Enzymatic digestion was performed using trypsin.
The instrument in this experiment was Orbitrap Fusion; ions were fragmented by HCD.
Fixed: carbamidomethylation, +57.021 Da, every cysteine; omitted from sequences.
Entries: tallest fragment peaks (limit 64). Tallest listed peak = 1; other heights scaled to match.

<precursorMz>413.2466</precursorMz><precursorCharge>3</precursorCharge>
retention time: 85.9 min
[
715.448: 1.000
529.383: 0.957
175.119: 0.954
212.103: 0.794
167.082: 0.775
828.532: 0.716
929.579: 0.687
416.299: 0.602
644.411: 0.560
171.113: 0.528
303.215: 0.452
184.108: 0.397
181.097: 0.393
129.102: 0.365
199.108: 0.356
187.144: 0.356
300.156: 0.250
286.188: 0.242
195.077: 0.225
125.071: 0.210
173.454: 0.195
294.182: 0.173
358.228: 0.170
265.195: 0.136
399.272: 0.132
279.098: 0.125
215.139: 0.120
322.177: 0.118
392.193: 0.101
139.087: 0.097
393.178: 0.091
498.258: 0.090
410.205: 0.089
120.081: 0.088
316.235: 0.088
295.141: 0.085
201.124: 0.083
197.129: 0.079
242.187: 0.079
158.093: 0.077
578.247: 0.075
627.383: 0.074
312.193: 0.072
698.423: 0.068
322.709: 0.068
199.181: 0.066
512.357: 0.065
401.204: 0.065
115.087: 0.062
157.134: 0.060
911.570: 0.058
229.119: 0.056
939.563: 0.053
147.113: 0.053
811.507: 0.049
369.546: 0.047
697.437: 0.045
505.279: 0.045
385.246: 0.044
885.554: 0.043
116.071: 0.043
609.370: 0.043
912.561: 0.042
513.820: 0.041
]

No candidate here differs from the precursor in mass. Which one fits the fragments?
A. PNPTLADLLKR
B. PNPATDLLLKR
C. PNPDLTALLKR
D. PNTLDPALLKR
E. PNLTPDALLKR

Which one? A, PNPTLADLLKR.

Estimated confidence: 99%
Identified fragments: 175.119 (y1) | 303.215 (y2) | 416.299 (y3) | 529.383 (y4) | 265.195 (y4(2+)) | 644.411 (y5) | 322.709 (y5(2+)) | 715.448 (y6) | 358.228 (y6(2+)) | 828.532 (y7) | 929.579 (y8) | 513.820 (y9(2+)) | 212.103 (b2) | 410.205 (b4) | 158.093 (y1-NH3) | 286.188 (y2-NH3) | 399.272 (y3-NH3) | 512.357 (y4-NH3) | 627.383 (y5-NH3) | 697.437 (y6-H2O) | 698.423 (y6-NH3) | 811.507 (y7-NH3) | 911.570 (y8-H2O) | 912.561 (y8-NH3) | 195.077 (b2-NH3) | 392.193 (b4-H2O) | 393.178 (b4-NH3) | 505.279 (b5-H2O) | 184.108 (a2) | 171.113 (int(PT-CO)) | 181.097 (int(PT-H2O)) | 187.144 (int(TL-CO)) | 197.129 (int(TL-H2O)) | 199.108 (int(PT)) | 201.124 (int(DL-CO)) | 215.139 (int(TL)) | 229.119 (int(DL)) | 242.187 (int(LK)) | 294.182 (int(PTL-H2O)) | 300.156 (int(LAD)) | 312.193 (int(PTL)) | 401.204 (int(TLAD)) | 498.258 (int(PTLAD))